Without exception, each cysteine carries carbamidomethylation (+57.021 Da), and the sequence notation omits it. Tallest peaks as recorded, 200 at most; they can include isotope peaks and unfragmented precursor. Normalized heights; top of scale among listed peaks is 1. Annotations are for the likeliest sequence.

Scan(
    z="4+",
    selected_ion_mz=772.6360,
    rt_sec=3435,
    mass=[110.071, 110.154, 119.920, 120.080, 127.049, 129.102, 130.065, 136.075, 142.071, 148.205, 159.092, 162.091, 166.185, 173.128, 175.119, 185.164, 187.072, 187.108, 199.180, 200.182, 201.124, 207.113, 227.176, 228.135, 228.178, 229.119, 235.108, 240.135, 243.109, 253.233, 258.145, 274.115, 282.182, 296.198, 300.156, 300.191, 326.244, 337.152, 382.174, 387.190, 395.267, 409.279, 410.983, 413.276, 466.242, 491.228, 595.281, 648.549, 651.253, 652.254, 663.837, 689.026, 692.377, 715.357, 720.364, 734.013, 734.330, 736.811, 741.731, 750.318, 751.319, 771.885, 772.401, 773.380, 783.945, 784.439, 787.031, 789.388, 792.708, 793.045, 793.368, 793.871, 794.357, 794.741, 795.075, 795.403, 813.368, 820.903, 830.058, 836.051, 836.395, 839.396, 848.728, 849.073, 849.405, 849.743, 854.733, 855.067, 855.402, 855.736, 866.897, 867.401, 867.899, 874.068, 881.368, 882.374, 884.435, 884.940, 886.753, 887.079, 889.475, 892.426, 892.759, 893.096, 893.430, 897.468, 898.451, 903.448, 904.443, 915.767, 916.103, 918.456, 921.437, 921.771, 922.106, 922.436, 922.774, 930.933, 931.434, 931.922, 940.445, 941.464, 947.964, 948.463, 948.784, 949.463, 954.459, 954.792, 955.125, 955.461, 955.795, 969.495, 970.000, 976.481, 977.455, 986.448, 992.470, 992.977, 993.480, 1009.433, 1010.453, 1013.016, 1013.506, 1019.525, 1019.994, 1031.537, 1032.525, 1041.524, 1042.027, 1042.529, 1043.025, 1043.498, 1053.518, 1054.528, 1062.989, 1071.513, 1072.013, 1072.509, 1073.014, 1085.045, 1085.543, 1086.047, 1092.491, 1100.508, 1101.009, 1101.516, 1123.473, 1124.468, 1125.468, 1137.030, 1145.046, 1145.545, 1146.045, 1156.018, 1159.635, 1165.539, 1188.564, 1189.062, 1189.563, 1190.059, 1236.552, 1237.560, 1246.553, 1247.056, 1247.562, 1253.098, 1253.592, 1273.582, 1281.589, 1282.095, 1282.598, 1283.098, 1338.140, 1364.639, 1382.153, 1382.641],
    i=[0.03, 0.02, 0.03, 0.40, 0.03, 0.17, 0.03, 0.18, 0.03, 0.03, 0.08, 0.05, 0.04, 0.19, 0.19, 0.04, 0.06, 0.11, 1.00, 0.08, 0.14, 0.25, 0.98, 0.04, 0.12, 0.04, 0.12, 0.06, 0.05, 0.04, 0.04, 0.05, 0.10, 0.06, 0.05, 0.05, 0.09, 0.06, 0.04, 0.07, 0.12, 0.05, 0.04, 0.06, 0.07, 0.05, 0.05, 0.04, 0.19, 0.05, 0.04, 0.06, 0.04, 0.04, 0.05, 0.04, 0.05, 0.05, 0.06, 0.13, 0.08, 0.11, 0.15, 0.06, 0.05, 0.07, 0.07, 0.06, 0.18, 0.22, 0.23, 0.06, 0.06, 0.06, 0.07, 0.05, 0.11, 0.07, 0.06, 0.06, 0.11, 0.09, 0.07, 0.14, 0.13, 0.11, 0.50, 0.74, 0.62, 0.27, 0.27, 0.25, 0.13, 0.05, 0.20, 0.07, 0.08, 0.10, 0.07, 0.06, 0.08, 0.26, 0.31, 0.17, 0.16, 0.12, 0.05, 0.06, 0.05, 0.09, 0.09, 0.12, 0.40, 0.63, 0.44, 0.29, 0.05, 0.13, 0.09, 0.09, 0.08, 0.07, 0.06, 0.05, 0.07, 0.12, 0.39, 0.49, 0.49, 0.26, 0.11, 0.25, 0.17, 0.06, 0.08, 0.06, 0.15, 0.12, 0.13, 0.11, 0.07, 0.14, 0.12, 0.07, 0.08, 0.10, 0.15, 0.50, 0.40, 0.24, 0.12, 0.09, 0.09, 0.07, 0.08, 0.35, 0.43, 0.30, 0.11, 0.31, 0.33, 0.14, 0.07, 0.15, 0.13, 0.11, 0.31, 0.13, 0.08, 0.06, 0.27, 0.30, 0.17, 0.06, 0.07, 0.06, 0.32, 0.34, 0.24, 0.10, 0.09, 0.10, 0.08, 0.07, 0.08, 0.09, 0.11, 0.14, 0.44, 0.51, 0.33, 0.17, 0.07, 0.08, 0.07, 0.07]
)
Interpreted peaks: imm(F) = 120.080 | int. SI-CO = 173.128 | y1 = 175.119 | int. GE = 187.072 | int. VS = 187.108 | a2 = 199.180 | a2 isotope = 200.182 | int. SI = 201.124 | int. SF-CO = 207.113 | b2 = 227.176 | int. IN = 228.135 | b2 isotope = 228.178 | int. SF = 235.108 | int. EK-H2O = 240.135 | int. NQ = 243.109 | int. EK = 258.145 | int. LVS-H2O = 282.182 | int. IGE = 300.156 | int. LVS = 300.191 | b3 = 326.244 | int. SIGE = 387.190 | b4-H2O = 395.267 | b4 = 413.276 | y4 = 491.228 | y5 = 651.253 | y5 isotope = 652.254 | y6 = 750.318 | y6 isotope = 751.319 | y20+++ = 792.708 | y20+++ isotope = 793.045 | y22+++ = 854.733 | y22+++ isotope = 855.067 | y22+++ 2nd isotope = 855.402 | y22+++ 3rd isotope = 855.736 | y7 = 881.368 | y7 isotope = 882.374 | y14++ = 884.435 | y14++ isotope = 884.940 | y23+++ = 892.426 | y23+++ isotope = 892.759 | y23+++ 2nd isotope = 893.096 | y23+++ 3rd isotope = 893.430 | y24+++ = 921.437 | y24+++ isotope = 921.771 | y24+++ 2nd isotope = 922.106 | y24+++ 3rd isotope = 922.436 | y15-NH3++ = 940.445 | y25+++ = 954.459 | y25+++ isotope = 954.792 | y25+++ 2nd isotope = 955.125 | y25+++ 3rd isotope = 955.461 | y16++ = 992.470 | y16++ isotope = 992.977 | y16++ 2nd isotope = 993.480 | y8 = 1009.433 | b19-NH3++ = 1031.537 | y18-NH3++ = 1062.989 | y18++ = 1071.513 | y18++ isotope = 1072.013 | y18++ 2nd isotope = 1072.509 | y18++ 3rd isotope = 1073.014 | y9 = 1123.473 | y9 isotope = 1124.468 | y9 2nd isotope = 1125.468 | y19++ = 1145.046 | y19++ isotope = 1145.545 | y19++ 2nd isotope = 1146.045 | y20++ = 1188.564 | y20++ isotope = 1189.062 | y20++ 2nd isotope = 1189.563 | y20++ 3rd isotope = 1190.059 | y10 = 1236.552 | y10 isotope = 1237.560 | y21++ = 1253.098 | y21++ isotope = 1253.592 | y22++ = 1281.589 | y22++ isotope = 1282.095 | y22++ 2nd isotope = 1282.598 | y22++ 3rd isotope = 1283.098 | y23++ = 1338.140 | y11 = 1364.639
Proposed sequence: ILVSIGESFGTSEKFQKINQMVCNSDR
Reliability: very high, 99%
Competing matches: nothing close
Mods: only the fixed ones
Calculated mass: 3086.5165 Da
Precursor error: -0.5 ppm
Matched intensity: 63%
Bond coverage: 19 of 26
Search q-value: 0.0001
Protein: Retinoblastoma-associated protein (RB1, P06400)
Residues: 831-857
Neutral mass: 3086.515 Da
Stretches of unproven order: G10-T11, S12-E13, K14-Q16, N24-D26

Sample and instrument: Sample species: Homo sapiens. Digested with trypsin. These are HCD spectra acquired on Orbitrap Eclipse.